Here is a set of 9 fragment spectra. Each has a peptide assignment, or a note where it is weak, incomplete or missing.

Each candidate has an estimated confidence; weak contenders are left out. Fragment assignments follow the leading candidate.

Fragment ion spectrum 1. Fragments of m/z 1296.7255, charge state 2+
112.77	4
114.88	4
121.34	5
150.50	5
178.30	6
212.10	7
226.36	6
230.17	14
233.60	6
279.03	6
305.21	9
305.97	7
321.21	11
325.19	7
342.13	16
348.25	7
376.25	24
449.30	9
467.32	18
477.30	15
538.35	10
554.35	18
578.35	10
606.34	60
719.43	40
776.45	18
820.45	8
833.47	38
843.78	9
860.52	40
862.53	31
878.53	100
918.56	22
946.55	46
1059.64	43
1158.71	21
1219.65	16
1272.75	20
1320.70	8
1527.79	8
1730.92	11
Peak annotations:
538.35 → y2 +SK(tmtpro)
862.53 → y5 +PNL
1219.65 → y8 +P(ox)ED
1320.70 → y9 +T
376.25 → b1 +(tmtpro)-A
477.30 → b2 +T
606.34 → b3 +E
719.43 → b4 +I
776.45 → b5 +G
833.47 → b6 +G
946.55 → b7 +I
1059.64 → b8 +L
1158.71 → b9 +V
1272.75 → b10 +N
1730.92 → b14
348.25 → a1
449.30 → a2
578.35 → a3
918.56 → a7
212.10 → internal PN
325.19 → internal PNL
342.13 → internal EDP
305.21 → whole tag
Putative peptide: (tmtpro)-ATEIGGILVNTP(ox)EDPNLSK(tmtpro)
ID confidence: very low
Other possibilities: (tmtpro)-ATEIGGILVNTPEDP(ox)NLSK(tmtpro) - very low
The doubt is over which residue is modified.
Measured neutral mass: 2591.436 Da

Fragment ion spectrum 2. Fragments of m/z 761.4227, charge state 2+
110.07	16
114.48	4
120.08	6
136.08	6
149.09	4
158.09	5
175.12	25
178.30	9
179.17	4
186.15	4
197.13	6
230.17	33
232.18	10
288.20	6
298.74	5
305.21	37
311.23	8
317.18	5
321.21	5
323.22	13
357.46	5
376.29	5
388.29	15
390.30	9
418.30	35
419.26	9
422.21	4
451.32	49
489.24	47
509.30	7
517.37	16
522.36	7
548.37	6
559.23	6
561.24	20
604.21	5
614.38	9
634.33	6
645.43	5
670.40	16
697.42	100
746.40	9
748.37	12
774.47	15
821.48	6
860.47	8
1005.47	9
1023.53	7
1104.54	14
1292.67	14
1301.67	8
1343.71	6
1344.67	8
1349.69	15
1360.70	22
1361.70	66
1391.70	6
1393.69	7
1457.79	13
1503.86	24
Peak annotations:
175.12 → y1 +R
288.20 → y2 +L
634.33 → y4 +QW(diox)
748.37 → y5 +N
1005.47 → y7 +QE
1104.54 → y8 +V
418.30 → b1 +(tmtpro)-L
517.37 → b2 +V
645.43 → b3 +Q
774.47 → b4 +E
158.09 → y1-17
489.24 → y3-17
390.30 → a1
305.21 → whole tag
Putative peptide: (tmtpro)-LVQENQW(diox)LR
ID confidence: high
Matched intensity: 28% | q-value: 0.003 | Measured neutral mass: 1520.831 Da

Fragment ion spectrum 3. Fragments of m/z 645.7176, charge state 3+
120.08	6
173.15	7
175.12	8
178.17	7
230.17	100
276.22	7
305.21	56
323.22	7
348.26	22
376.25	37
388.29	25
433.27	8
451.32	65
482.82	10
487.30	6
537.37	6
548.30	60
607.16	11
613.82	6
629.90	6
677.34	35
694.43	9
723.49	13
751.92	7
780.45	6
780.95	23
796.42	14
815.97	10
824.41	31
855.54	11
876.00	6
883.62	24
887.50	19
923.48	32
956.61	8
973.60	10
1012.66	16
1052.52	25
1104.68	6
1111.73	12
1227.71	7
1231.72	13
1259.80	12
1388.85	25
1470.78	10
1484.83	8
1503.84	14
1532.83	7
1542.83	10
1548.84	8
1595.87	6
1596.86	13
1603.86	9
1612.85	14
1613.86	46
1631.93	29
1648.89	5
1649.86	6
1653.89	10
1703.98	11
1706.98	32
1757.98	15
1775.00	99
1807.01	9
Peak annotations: none made
Putative peptide: no reliable match
Measured neutral mass: 1934.131 Da

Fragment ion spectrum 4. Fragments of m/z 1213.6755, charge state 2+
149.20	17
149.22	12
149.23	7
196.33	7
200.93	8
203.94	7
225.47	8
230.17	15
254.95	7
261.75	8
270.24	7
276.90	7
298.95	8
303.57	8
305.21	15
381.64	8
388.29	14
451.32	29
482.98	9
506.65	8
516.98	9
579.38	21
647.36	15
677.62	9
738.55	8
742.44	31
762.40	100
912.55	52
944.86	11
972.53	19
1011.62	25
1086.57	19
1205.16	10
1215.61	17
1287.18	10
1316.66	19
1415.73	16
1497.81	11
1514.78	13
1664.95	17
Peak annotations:
451.32 → y1 +K(tmtpro)
579.38 → y2 +Q
742.44 → y3 +Y
912.55 → y5 +GL
1011.62 → y6 +V
1664.95 → y12
647.36 → b2 +(tmtpro)-NK(succ)
762.40 → b3 +D
972.53 → b5 +PL
1086.57 → b6 +N
1215.61 → b7 +E
1316.66 → b8 +T
1415.73 → b9 +V
1205.16 → parent-17^2
305.21 → whole tag
Putative peptide: (tmtpro)-NK(succ)DPLNETVVGLYQK(tmtpro)
ID confidence: high
Matched intensity: 63% | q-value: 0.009 | Measured neutral mass: 2425.336 Da

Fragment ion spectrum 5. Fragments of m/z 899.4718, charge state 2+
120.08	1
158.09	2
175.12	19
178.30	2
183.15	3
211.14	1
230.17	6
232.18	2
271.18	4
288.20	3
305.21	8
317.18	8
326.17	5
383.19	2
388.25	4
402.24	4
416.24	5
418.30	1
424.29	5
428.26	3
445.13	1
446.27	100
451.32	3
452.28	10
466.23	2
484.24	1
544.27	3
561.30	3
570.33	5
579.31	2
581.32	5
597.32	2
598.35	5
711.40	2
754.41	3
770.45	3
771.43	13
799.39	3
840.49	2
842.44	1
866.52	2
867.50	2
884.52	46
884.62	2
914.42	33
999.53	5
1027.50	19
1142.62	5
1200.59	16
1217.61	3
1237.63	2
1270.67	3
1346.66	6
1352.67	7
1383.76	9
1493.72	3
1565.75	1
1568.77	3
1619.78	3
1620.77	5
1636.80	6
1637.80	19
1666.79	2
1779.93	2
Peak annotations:
175.12 → y1 +R
288.20 → y2 +L
446.27 → y4 +GT
561.30 → y5 +D
771.43 → y7 +PL
884.52 → y8 +L
1217.61 → y10 +W(diox)D
1346.66 → y11 +E
452.28 → b1 +(tmtpro)-F
581.32 → b2 +E
799.39 → b3 +W(diox)
914.42 → b4 +D
1027.50 → b5 +L
1237.63 → b7 +PL
1352.67 → b8 +D
158.09 → y1-17
271.18 → y2-17
428.26 → y4-18
544.27 → y5-17
754.41 → y7-17
866.52 → y8-18
867.50 → y8-17
1200.59 → y10-17
424.29 → a1
183.15 → internal LP-28
211.14 → internal LP
326.17 → internal DLP
383.19 → internal PLDG
484.24 → internal PLDGT
597.32 → internal PLDGTL
120.08 → Imm-F
305.21 → whole tag
Putative peptide: (tmtpro)-FEW(diox)DLPLDGTLR
ID confidence: high
Matched intensity: 73% | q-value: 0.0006 | Measured neutral mass: 1796.929 Da

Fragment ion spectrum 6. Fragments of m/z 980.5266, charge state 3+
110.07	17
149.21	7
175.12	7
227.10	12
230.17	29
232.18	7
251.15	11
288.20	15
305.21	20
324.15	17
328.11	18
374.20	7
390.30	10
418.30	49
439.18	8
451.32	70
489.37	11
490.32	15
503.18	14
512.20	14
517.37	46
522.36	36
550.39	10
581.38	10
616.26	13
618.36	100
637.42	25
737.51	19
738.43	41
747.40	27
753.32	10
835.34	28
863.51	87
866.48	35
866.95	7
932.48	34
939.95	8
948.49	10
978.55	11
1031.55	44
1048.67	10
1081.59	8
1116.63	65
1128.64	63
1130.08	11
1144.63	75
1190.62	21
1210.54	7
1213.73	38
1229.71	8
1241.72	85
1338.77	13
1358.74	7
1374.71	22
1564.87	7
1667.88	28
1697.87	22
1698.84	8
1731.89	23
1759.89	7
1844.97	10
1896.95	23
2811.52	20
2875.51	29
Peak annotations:
451.32 → y1 +K[+304.2071]
550.39 → y2 +V
637.42 → y3 +S
863.51 → y5 +PE
978.55 → y6 +D
1190.62 → y8 +PD
1374.71 → y10 +PS
737.51 → b1 +[+304.2071]-K[+304.2071]
490.32 → b3^2 +LE
1128.64 → b4 +C[+45.9877]
1241.72 → b5 +L
1338.77 → b6 +P
1564.87 → b8 +PE
1213.73 → a5
324.15 → internal PPE
328.11 → internal PDD
512.20 → internal PSPDD
305.21 → whole tag
Putative peptide: [+304.2071]-K[+304.2071]LEC[+45.9877]LPPEPSPDDPESVK[+304.2071] as its M+1 isotope
ID confidence: high
Measured neutral mass: 2938.558 Da (M+1 peak)

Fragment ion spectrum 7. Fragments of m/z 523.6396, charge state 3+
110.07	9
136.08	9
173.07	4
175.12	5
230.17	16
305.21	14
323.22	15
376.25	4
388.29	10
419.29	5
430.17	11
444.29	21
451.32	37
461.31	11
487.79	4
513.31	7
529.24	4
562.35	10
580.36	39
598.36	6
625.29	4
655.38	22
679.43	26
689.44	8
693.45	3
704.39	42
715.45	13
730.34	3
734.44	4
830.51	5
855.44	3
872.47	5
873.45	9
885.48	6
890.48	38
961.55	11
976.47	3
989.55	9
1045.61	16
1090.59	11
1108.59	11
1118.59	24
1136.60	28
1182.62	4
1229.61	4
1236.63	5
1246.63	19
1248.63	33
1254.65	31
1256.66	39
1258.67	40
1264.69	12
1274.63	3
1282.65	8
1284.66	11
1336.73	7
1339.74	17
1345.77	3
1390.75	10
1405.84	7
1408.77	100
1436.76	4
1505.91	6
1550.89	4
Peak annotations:
451.32 → y1 +K(tmtpro)
580.36 → y2 +E
679.43 → y3 +V
1108.59 → y7
461.31 → b1 +(tmtpro)-R
890.48 → b5
989.55 → b6 +V
1118.59 → b7 +E
562.35 → y2-18
1090.59 → y7-18
598.36 → b3-17
655.38 → b4-17
872.47 → b5-18
873.45 → b5-17
961.55 → a6
430.17 → internal PGGW(diox)
529.24 → internal PGGW(diox)V
305.21 → whole tag
Putative peptide: (tmtpro)-RPGGW(diox)VEK(tmtpro)
ID confidence: high
Matched intensity: 33% | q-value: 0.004 | Measured neutral mass: 1567.897 Da

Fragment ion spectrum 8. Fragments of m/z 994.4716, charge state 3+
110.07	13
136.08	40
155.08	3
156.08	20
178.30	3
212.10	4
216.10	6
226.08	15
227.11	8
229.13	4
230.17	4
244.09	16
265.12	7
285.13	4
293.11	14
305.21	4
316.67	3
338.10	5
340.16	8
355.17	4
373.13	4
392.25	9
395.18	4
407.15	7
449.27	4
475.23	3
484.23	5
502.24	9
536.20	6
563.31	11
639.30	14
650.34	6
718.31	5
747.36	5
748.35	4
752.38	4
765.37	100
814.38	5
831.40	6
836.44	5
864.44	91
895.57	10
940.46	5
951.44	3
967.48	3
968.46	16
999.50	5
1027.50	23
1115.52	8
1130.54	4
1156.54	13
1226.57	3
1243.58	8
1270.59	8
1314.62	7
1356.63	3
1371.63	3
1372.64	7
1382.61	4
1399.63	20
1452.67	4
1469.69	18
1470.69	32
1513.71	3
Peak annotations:
156.08 → y1 +H
227.11 → y2 +A
355.17 → y3 +Q
502.24 → y4 +F
639.30 → y5 +H
752.38 → y6 +L
967.48 → y8 +TN
1130.54 → y9 +Y
1372.64 → y12 +GGQ
1469.69 → y13 +P
392.25 → b1 +(tmtpro)-S
449.27 → b2 +G
563.31 → b3 +N
650.34 → b4 +S
765.37 → b5 +D
864.44 → b6 +V
1027.50 → b7 +Y
1156.54 → b8 +E
1270.59 → b9 +N
1399.63 → b10 +E
484.23 → y4-18
1452.67 → y13-17
747.36 → b5-18
1382.61 → b10-17
836.44 → a6
999.50 → a7
1371.63 → a10
155.08 → internal PG
212.10 → internal PGG
216.10 → internal TN
226.08 → internal EN-18
244.09 → internal EN
265.12 → internal YT
285.13 → internal HF
293.11 → internal YE
340.16 → internal PGGQ
373.13 → internal ENE
407.15 → internal YEN
536.20 → internal YENE
110.07 → Imm-H
136.08 → Imm-Y
305.21 → whole tag
Putative peptide: (tmtpro)-SGNSDVYENEIPGGQYTNLHFQAH
ID confidence: very high
Matched intensity: 80% | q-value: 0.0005 | Measured neutral mass: 2980.393 Da

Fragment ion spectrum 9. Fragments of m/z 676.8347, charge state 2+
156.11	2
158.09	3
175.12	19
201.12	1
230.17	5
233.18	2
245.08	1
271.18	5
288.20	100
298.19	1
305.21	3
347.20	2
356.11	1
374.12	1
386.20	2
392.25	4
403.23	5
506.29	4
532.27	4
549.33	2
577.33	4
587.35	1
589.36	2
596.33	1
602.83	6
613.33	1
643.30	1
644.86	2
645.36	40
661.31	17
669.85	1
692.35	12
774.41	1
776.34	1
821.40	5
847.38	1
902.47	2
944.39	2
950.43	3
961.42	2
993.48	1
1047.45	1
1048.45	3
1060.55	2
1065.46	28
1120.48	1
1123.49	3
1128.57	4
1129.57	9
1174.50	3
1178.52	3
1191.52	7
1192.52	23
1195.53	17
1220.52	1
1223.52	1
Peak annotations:
175.12 → y1 +R
288.20 → y2 +I
403.23 → y3 +D
532.27 → y4 +E
661.31 → y5 +E
776.34 → y6 +D
847.38 → y7 +A
961.42 → y8 +N
392.25 → b1 +(tmtpro)-S
506.29 → b2 +N
577.33 → b3 +A
692.35 → b4 +D
821.40 → b5 +E
950.43 → b6 +E
1065.46 → b7 +D
158.09 → y1-17
271.18 → y2-17
386.20 → y3-17
643.30 → y5-18
944.39 → y8-17
1047.45 → b7-18
549.33 → a3
245.08 → internal DE
356.11 → internal DEE-18
374.12 → internal DEE
305.21 → whole tag
Putative peptide: (tmtpro)-SNADEEDIR
ID confidence: very high
Matched intensity: 60% | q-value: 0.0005 | Measured neutral mass: 1351.655 Da

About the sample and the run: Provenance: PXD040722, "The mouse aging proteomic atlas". Species of origin: Mus musculus. Proteins were subjected to digestion with trypsin. The spectra were recorded on Orbitrap Fusion Lumos.